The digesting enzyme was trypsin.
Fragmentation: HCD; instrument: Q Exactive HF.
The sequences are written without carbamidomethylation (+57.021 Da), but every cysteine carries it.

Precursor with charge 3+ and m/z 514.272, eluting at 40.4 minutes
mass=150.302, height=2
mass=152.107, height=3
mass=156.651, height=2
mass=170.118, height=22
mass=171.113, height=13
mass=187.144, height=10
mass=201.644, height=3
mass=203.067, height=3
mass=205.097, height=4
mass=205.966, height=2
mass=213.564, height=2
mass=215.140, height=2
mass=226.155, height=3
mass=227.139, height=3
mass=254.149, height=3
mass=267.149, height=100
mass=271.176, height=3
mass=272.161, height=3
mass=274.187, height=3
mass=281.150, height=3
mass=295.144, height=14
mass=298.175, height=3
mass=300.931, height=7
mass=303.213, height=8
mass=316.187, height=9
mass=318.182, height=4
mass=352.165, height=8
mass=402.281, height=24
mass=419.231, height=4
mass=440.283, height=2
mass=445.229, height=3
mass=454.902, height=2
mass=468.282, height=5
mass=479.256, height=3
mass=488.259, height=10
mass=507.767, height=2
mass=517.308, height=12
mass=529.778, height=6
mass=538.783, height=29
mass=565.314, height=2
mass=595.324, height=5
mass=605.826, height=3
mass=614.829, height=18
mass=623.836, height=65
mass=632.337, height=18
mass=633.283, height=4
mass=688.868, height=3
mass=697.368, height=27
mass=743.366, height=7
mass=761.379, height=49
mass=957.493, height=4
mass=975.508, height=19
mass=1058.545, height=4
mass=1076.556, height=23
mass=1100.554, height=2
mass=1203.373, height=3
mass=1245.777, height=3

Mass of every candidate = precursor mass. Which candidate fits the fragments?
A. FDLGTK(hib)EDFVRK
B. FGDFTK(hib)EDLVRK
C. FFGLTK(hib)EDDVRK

Answer: C
A count of matched b and y ions gives 4 for A, 5 for B and 15 for C.

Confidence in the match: 90%
Peak identities: 267.15 [a2] | 623.84 [y10^2] | 761.38 [y6] | 538.78 [y8^2] | 697.37 [y11^2] | 402.28 [y3] | 1076.56 [y8] | 975.51 [y7] | 614.83 [y10-H2O^2] | 632.34 [y5] | 295.14 [b2] | 171.11 [internal-GL] | 517.31 [y4] | 187.14 [internal-LT-CO] | 488.26 [y7^2] | 316.19 [internal-TK(hib)] | 303.21 [y2] | 352.17 [b3] | 743.37 [y6-H2O] | 529.78 [y8-H2O^2] | 595.32 [y9^2] | 318.18 [internal-FGL] | 957.49 [y7-H2O] | 205.10 [internal-FG] | 419.23 [internal-FGLT] | 1058.55 [y8-H2O] | 445.23 [internal-TK(hib)E] | 272.16 [internal-GLT] | 479.26 [y7-H2O^2] | 201.64 [y3^2] | 298.18 [internal-TK(hib)-H2O] | 254.15 [internal-GLT-H2O] | 215.14 [internal-LT]